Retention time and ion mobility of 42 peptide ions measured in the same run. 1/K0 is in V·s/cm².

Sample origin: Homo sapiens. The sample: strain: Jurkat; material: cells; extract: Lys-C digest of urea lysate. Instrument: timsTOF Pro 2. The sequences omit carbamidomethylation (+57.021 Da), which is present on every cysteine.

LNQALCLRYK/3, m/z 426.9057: 25.1 min, 1/K0 0.737
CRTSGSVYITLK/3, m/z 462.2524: 25.0 min, 1/K0 0.809
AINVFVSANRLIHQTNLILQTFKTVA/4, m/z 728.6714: 54.0 min, 1/K0 0.941
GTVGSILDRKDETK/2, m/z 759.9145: 20.7 min, 1/K0 1.058
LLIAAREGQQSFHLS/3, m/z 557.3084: 31.0 min, 1/K0 0.781
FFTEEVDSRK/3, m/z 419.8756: 23.2 min, 1/K0 0.733
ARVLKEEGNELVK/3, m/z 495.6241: 18.7 min, 1/K0 0.829
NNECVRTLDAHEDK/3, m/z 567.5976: 16.1 min, 1/K0 0.815
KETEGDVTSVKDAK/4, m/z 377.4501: 13.9 min, 1/K0 0.731
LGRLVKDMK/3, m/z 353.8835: 17.1 min, 1/K0 0.724
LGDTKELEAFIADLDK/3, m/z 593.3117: 45.6 min, 1/K0 0.785
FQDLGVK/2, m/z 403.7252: 23.4 min, 1/K0 0.759
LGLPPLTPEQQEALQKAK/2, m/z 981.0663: 32.7 min, 1/K0 1.188
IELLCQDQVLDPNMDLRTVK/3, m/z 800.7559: 38.5 min, 1/K0 0.983
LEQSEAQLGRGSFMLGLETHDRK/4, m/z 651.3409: 29.9 min, 1/K0 0.937
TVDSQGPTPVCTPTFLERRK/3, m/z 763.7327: 27.7 min, 1/K0 0.933
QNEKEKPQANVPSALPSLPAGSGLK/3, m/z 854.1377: 29.6 min, 1/K0 1.001
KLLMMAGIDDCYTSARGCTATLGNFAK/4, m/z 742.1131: 36.2 min, 1/K0 0.992
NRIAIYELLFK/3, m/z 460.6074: 41.8 min, 1/K0 0.761
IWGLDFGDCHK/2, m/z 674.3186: 36.6 min, 1/K0 0.988
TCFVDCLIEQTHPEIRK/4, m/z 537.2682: 34.7 min, 1/K0 0.786
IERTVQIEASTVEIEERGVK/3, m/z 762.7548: 28.4 min, 1/K0 1.027
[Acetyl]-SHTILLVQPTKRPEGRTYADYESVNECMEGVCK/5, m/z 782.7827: 31.2 min, 1/K0 1.012
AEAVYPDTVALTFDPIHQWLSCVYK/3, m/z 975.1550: 52.1 min, 1/K0 1.024
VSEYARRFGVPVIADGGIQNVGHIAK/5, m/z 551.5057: 32.8 min, 1/K0 0.896
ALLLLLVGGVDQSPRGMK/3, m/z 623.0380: 43.2 min, 1/K0 0.917
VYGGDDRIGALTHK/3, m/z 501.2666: 21.9 min, 1/K0 0.813
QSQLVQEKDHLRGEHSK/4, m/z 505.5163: 14.7 min, 1/K0 0.800
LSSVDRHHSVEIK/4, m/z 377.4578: 15.8 min, 1/K0 0.726
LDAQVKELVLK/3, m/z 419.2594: 29.0 min, 1/K0 0.766
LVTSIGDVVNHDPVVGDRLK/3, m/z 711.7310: 32.3 min, 1/K0 0.956
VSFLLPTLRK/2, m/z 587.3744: 35.3 min, 1/K0 0.923
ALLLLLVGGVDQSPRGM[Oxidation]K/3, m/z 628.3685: 42.1 min, 1/K0 0.897
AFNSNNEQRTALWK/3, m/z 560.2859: 24.9 min, 1/K0 0.837
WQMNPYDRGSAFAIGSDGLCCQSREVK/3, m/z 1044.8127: 33.5 min, 1/K0 1.183
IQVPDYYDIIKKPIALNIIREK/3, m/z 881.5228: 41.1 min, 1/K0 1.108
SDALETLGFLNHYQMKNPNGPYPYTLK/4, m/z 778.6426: 40.4 min, 1/K0 1.056
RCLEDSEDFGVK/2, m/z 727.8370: 23.7 min, 1/K0 1.001
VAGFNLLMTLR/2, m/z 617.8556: 45.5 min, 1/K0 0.919
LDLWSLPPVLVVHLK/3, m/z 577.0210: 50.2 min, 1/K0 0.875
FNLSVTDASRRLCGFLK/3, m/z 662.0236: 38.2 min, 1/K0 0.939
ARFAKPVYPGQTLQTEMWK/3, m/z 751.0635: 30.7 min, 1/K0 0.956